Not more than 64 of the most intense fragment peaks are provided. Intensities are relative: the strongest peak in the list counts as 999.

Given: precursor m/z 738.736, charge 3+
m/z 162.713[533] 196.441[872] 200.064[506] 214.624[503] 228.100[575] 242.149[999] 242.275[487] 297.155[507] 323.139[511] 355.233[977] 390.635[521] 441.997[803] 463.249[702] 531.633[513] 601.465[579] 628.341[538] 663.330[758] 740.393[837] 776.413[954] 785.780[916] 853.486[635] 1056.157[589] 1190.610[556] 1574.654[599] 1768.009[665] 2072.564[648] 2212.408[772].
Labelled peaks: b2 = 242.15, b3 = 355.23, y4 = 463.25, y6 = 663.33, b6 = 740.39, y7 = 776.41
Best match: IQLEQQLASINSLLEASQTK
Conf.: 0.90
Theoretical neutral mass: 2213.1903 Da; Matched intensity: 29%; Backbone bonds with an ion: 6 of 19; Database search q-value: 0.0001; Protein match: Ribosome binding protein 1a (RRBP1, A0A671YV38); Taxon: Sparus aurata

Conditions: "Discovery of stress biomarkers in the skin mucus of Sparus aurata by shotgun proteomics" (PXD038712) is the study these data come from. The analysed material came from Sparus aurata. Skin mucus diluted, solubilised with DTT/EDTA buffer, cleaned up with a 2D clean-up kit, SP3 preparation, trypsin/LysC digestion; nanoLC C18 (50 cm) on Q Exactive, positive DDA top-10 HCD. Recorded for this sample: material: skin mucus; treatment: hypoxia. Proteins were proteolysed with trypsin. Measurements were performed with Q Exactive as the instrument.